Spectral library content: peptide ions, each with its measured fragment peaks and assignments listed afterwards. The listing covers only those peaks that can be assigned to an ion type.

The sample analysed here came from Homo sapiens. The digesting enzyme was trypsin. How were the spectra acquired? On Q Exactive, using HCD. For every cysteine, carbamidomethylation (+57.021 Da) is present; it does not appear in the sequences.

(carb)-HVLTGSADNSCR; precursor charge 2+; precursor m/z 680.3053
181.072 100 (b1)
1080.473 97 (y10)
967.387 97 (y9)
280.140 90 (b2)
866.340 49 (y8)
1179.540 37 (y11)
153.077 34 (a1)
536.224 31 (y4)
175.119 18 (y1)
393.224 15 (b3)
809.318 13 (y7)
722.288 8 (y6)
252.145 6 (a2)
651.248 6 (y5)
1062.458 6 (y10-H2O)
158.092 3 (y1-NH3)
Certainty: highly likely

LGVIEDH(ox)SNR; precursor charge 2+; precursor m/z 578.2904
773.316 100 (y6)
886.401 69 (y7)
644.274 33 (y5)
270.181 31 (b3)
443.704 24 (y7++)
129.102 21 (int. GV-CO)
171.113 19 (b2)
1042.489 18 (y9)
175.119 18 (y1)
185.165 12 (int. VI-CO)
529.249 10 (y4)
755.307 10 (y6-H2O)
378.156 8 (y6-H2O++)
215.139 7 (int. IE-CO)
985.466 7 (y8)
243.134 6 (int. IE)
213.160 3 (int. VI)
143.118 3 (a2)
376.192 3 (y3)
756.288 3 (y6-NH3)
512.221 2 (y4-NH3)
627.248 2 (y5-NH3)
158.092 2 (y1-NH3)
289.162 2 (y2)
157.097 2 (int. GV)
Certainty: highly likely

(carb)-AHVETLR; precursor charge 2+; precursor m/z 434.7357
617.362 100 (y5)
518.293 61 (y4)
377.713 60 (y6++)
252.109 38 (b2)
369.199 36 (y6-NH3++)
175.119 35 (y1)
389.250 13 (y3)
209.139 12 (int. HV-CO)
426.222 10 (parent-NH3++)
237.134 9 (int. HV)
158.092 7 (y1-NH3)
500.281 6 (y4-H2O)
224.114 6 (a2)
271.176 3 (y2-NH3)
351.177 3 (b3)
Certainty: highly likely

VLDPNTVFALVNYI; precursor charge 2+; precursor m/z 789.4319
136.076 100 (immonium Y)
250.118 51 (int. NY-CO)
957.503 42 (b9)
295.165 39 (y2)
278.113 26 (int. NY)
185.165 25 (a2)
739.397 23 (b7)
313.150 20 (int. PNT)
295.140 20 (int. PNT-H2O)
214.118 18 (int. VN)
1070.587 18 (b10)
412.219 17 (int. PNTV)
213.159 17 (b2)
332.196 13 (int. FAL)
630.323 12 (int. PNTVFA)
640.328 11 (b6)
212.103 11 (int. PN)
328.186 10 (b3)
327.202 10 (int. LVN)
120.081 10 (immonium F)
886.466 9 (b8)
431.265 8 (int. VFAL)
721.387 7 (b7-H2O)
622.318 7 (b6-H2O)
939.490 7 (b9-H2O)
559.286 7 (int. PNTVF)
428.177 7 (int. DPNT)
409.206 6 (y3)
219.113 6 (int. FA)
491.249 6 (y4-NH3)
377.181 6 (int. VNY)
392.181 5 (y3-NH3)
940.479 5 (b9-NH3)
1052.572 4 (b10-H2O)
490.266 4 (y4-H2O)
391.197 4 (y3-H2O)
1169.659 4 (b11)
Certainty: almost certain